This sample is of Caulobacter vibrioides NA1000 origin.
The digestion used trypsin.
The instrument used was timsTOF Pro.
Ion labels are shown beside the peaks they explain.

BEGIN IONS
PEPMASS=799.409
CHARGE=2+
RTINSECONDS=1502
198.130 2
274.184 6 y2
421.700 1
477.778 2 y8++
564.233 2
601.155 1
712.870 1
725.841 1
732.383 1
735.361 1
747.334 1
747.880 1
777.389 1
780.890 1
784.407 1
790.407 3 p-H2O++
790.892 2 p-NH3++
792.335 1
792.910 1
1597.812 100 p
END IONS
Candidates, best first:
- IPTC[Carbamidomethyl]GDRPAQLDVR (about even, 60%)